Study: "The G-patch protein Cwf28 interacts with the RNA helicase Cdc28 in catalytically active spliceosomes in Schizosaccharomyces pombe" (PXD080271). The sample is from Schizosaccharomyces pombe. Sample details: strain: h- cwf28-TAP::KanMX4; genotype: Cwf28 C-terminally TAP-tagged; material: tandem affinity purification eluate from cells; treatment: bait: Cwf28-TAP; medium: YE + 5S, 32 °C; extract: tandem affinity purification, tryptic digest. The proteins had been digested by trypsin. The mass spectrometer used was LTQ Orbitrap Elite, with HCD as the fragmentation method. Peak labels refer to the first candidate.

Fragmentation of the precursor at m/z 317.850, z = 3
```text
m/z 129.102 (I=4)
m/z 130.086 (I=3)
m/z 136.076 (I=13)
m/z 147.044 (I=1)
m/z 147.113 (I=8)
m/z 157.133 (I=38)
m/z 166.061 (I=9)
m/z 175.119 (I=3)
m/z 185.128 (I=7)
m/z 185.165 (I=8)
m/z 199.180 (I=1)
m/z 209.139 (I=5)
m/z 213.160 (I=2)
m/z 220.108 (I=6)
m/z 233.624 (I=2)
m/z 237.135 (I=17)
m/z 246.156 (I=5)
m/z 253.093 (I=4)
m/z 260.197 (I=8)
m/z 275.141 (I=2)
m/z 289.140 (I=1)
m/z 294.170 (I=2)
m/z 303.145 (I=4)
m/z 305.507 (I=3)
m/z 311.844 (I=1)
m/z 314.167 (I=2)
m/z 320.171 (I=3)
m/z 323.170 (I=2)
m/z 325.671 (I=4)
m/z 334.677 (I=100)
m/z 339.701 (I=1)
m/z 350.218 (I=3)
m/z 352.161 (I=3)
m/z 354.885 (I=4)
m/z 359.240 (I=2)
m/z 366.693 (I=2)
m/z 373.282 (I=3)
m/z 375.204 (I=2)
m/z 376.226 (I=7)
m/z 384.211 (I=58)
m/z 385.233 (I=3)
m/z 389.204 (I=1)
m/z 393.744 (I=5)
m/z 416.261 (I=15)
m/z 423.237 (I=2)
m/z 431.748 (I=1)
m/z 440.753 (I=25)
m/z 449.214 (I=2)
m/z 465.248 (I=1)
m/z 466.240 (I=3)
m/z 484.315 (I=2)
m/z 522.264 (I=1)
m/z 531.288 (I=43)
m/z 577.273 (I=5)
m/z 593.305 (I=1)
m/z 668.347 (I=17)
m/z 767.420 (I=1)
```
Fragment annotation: 175.12 is y1 +R, 246.16 is y2 +A, 359.24 is y3 +L, 416.26 is y4 +G, 531.29 is y5 +D, 668.35 is y6 +H, 334.68 is y6^2, 767.42 is y7 +V, 384.21 is y7^2, 440.75 is y8^2 +L, 294.17 is y8^3, 185.13 is b2 +AL, 593.31 is b6, 325.67 is y6-H2O^2, 375.20 is y7-H2O^2, 431.75 is y8-H2O^2, 157.13 is a2, 311.84 is p-H2O^3, 185.17 is internal-LV-CO, 209.14 is internal-VH-CO, 213.16 is internal-LV, 237.14 is internal-VH, 253.09 is internal-HD, 350.22 is internal-LVH, 352.16 is internal-VHD, 465.25 is internal-LVHD
Best match: ALVHDGLAR
Estimated probability: 99%
Lower-ranked matches: none close
Molecular formula: C41H70N14O12 | Calculated monoisotopic mass: 950.5298 Da | Explained intensity: 77% | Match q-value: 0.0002